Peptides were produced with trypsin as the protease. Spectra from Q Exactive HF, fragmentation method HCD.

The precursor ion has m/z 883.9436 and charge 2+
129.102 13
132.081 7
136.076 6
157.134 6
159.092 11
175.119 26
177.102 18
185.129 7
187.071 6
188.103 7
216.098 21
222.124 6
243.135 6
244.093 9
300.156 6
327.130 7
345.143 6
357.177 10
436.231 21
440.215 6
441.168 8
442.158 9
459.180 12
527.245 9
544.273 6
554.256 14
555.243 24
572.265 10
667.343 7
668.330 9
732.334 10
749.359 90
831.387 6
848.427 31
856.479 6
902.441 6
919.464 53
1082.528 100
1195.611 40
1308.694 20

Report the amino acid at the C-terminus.
R (arginine).

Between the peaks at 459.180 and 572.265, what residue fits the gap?
They sit 113.085 apart, and that matches leucine or isoleucine (L/I) (residue mass 113.084).

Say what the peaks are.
[(136.076, "immonium Y"), (175.119, "y(1)"), (187.071, "internal GE"), (188.103, "a(2)"), (216.098, "b(2)"), (243.135, "internal EL"), (244.093, "internal GGE"), (300.156, "internal GEL"), (345.143, "internal TGGE"), (357.177, "internal GGEL"), (436.231, "y(4)"), (441.168, "b(5)-H2O"), (442.158, "b(5)-NH3"), (459.180, "b(5)"), (544.273, "a(6)"), (554.256, "b(6)-H2O"), (555.243, "b(6)-NH3"), (572.265, "b(6)"), (667.343, "b(7)-H2O"), (668.330, "b(7)-NH3"), (732.334, "y(7)-NH3"), (749.359, "y(7)"), (831.387, "b(8)-NH3"), (1082.528, "y(10)"), (1195.611, "y(11)"), (1308.694, "y(12)")]

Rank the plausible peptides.
NTGGELIYAVPSEGGFR
Est. probability: 99%

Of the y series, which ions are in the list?
y1, y4, y7, y10, y11 and y12.

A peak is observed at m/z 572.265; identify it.
m/z 572.265 is assigned as b(6), that is, the first 6 residues (NTGGEL), charge 1+.

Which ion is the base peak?
m/z 1082.528 is due to y(10), that is, the last 10 residues (YAVPSEGGFR), charge 1+.